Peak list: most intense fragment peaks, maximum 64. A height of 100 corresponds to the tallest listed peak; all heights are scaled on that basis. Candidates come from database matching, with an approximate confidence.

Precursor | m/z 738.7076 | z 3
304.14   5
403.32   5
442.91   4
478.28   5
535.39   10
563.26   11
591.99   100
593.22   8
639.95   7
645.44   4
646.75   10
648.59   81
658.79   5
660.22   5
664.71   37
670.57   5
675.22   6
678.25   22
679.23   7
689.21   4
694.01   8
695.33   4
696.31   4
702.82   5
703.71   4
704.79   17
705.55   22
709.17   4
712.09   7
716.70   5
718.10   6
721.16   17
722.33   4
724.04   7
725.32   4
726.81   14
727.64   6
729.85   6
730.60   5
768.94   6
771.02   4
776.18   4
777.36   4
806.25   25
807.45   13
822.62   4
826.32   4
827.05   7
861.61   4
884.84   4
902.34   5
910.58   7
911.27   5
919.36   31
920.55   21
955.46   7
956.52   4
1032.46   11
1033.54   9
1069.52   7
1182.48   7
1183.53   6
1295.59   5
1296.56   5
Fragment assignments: 591.99 -> b8++; 648.59 -> b9++; 919.36 -> y7+; 806.25 -> y6+; 678.25 -> y5+; 920.55 -> y7+ M+1; 704.79 -> b10++; 721.16 -> b4+; 1032.46 -> y8+; 563.26 -> y4+; 535.39 -> b7++; 679.23 -> y5+ M+1; 1182.48 -> b8+; 955.46 -> b6+; 1069.52 -> b7+; 1183.53 -> b8+ M+1; 768.94 -> b11++; 1295.59 -> b9+; 403.32 -> y3+; 660.22 -> y5-H2O+; 902.34 -> y7-NH3+; 1296.56 -> b9+ M+1; 478.28 -> b2+; 304.14 -> y2+; 956.52 -> b6+ M+1; 722.33 -> b4+ M+1
Call: (+229.16)-TFDQYANLILQDC(+57.02)VER
Confidence: 99%
Alternative assignments: none in contention
Modified residues: a TMT 6/10/11-plex tag on the N-terminus and carbamidomethylation on C13
Mass error: +0.9 ppm
Bond coverage: 11 of 15
Protein match: LSM1-LSM7 complex subunit LSM1 (LSM1, P47017)
Species: Saccharomyces cerevisiae

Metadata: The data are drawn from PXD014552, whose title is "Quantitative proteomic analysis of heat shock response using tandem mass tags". Organism(s): Saccharomyces cerevisiae. Sample conditions: run type: fraction series; method: TMT 2-plex, multinotch SPS-MS3, Orbitrap Fusion; fraction: super-fraction 6. Fragment tolerance: 0.5 m/z.